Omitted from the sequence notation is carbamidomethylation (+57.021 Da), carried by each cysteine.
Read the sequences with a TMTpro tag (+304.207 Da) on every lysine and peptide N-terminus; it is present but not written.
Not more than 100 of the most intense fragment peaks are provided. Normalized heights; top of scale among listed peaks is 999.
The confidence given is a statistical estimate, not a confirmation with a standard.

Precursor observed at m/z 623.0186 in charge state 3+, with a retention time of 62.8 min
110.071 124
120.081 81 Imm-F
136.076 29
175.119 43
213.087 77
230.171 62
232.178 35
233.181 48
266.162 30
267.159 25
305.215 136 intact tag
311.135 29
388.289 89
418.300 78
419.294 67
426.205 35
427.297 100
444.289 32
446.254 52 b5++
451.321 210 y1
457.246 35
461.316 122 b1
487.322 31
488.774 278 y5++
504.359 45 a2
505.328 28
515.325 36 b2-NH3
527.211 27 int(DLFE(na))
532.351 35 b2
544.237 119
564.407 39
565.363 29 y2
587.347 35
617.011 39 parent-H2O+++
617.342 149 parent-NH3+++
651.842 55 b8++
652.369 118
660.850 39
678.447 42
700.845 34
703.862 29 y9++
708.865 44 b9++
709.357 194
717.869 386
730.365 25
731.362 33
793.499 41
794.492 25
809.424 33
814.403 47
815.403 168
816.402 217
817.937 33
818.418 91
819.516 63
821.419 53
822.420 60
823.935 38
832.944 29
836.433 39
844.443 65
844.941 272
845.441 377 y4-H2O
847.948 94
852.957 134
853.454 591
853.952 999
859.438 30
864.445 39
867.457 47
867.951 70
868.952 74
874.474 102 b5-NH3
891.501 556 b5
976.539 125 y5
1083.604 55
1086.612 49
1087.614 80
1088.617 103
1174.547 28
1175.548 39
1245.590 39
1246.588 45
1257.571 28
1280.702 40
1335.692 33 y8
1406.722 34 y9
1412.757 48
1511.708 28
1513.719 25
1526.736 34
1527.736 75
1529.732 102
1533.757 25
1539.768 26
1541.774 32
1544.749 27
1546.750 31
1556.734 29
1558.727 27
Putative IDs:
  RAPFDLFENK, carrying a sodium ion in place of a proton (+21.982 Da) at an undetermined site [90%]

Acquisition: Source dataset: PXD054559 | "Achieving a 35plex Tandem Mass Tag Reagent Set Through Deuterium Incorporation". The analysed material came from Homo sapiens. Sample conditions: material: cells. The peptides result from digestion with trypsin. Fragmentation was carried out by HCD.